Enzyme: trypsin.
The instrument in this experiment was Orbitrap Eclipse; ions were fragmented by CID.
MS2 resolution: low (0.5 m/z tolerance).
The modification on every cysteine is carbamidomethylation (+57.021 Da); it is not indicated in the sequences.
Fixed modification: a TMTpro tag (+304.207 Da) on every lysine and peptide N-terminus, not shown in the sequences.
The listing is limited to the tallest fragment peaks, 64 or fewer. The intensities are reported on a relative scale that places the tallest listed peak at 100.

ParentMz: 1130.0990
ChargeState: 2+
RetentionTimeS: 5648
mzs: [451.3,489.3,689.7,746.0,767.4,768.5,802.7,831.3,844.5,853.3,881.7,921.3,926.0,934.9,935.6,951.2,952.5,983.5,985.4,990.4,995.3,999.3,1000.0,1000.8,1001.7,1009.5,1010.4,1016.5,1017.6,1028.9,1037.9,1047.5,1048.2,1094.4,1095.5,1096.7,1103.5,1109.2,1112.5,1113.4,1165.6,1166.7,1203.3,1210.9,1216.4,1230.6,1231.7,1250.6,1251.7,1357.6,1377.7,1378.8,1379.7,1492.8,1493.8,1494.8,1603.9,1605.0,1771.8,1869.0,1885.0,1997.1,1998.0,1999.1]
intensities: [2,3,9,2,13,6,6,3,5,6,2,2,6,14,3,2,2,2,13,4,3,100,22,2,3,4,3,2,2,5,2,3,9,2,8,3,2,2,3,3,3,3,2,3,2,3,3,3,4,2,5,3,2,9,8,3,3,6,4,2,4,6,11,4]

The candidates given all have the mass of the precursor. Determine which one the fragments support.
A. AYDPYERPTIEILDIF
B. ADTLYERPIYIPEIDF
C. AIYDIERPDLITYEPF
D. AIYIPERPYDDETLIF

Option: C; peptide: AIYDIERPDLITYEPF. How many b and y ions does each candidate match? 2 for A, 4 for B, 18 for C and 5 for D.

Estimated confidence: 99%
Fragment annotation:
  1094.4 y9
  1250.6 y10
  1492.8 y12
  489.3 b2
  767.4 b4
  1009.5 b6
  1165.6 b7
  1377.7 b9
  1603.9 b11
  934.9 b13²⁺
  1997.1 b14
  999.3 b14²⁺
  768.5 b4+i
  1010.4 b6+i
  1166.7 b7+i
  1378.8 b9+i
  1493.8 y12+i